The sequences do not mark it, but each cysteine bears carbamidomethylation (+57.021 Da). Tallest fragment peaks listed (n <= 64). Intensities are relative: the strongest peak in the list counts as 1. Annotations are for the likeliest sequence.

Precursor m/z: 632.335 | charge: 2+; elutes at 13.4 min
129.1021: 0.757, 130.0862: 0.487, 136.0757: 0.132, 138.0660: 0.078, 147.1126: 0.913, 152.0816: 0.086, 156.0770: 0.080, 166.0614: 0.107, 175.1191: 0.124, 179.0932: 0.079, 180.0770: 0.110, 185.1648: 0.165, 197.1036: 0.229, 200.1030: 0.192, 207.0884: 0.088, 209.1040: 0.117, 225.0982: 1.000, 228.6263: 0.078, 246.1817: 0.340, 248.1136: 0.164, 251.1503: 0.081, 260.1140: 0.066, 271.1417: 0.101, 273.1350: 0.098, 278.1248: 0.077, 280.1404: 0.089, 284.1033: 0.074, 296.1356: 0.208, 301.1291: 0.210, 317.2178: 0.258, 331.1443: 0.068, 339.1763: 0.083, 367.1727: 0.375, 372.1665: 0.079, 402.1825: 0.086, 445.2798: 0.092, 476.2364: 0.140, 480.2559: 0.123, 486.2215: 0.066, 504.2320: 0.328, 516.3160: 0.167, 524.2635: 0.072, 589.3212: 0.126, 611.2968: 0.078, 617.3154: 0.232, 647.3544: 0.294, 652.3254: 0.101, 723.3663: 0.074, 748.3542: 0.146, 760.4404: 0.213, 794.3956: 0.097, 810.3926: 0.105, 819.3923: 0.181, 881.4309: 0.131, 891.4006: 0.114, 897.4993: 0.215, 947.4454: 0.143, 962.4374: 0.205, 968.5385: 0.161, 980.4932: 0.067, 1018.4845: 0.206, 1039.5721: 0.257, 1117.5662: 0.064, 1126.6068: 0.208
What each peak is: 147.11 (y1); 246.18 (y2); 317.22 (y3); 445.28 (y4); 516.32 (y5); 647.35 (y6); 760.44 (y7); 897.50 (y8); 968.54 (y9); 1039.57 (y10); 1126.61 (y11); 225.10 (b2); 296.14 (b3); 367.17 (b4); 504.23 (b5); 617.32 (b6); 748.35 (b7); 819.39 (b8); 947.45 (b9); 1018.48 (b10); 1117.57 (b11); 129.10 (y1-H2O); 130.09 (y1-NH3); 207.09 (b2-H2O); 278.12 (b3-H2O); 486.22 (b5-H2O); 197.10 (a2); 339.18 (a4); 476.24 (a5); 589.32 (a6); 200.10 (internal AQ); 209.10 (internal AH); 251.15 (internal HI); 271.14 (internal AQA); 280.14 (internal AAH); 331.14 (internal MAQ); 402.18 (internal MAQA)
Candidate: HSAAHIMAQAVK
P(correct): 0.99
Other possibilities: none close
Explained intensity: 75%
Bonds covered: 11 of 11

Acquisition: Digestion was done with trypsin. These are HCD spectra acquired on Q Exactive HF.